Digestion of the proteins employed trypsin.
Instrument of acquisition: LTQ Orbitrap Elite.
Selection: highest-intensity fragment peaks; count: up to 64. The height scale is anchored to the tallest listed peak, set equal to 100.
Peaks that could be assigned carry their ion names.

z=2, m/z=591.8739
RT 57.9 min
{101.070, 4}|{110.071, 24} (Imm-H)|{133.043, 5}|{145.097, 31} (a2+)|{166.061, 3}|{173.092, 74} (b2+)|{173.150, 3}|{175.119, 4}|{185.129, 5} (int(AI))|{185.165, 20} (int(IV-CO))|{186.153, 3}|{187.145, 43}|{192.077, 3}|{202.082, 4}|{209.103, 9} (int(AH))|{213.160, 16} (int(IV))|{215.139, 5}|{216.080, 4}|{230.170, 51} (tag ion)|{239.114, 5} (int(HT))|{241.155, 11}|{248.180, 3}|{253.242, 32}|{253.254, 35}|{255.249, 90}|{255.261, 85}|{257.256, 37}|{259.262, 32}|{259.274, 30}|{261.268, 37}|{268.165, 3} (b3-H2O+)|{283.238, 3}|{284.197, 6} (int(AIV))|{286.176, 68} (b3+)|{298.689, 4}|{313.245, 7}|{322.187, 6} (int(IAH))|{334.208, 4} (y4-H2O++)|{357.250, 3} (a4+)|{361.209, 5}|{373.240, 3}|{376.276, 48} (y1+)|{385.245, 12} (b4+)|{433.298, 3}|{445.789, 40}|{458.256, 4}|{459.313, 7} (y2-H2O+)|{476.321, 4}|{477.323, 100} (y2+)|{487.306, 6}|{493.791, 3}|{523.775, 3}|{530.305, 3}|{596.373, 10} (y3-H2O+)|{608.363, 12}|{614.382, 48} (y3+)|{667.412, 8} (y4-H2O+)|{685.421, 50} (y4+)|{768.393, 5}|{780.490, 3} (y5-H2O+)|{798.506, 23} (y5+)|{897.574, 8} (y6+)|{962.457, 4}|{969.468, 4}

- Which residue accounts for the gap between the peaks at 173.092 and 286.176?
  Between the peaks lies a gap of 113.084, matching leucine or isoleucine (L/I), for which the residue mass is 113.084.

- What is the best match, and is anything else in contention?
  TAIVIAHTK[+229.1629] (confidence 99%)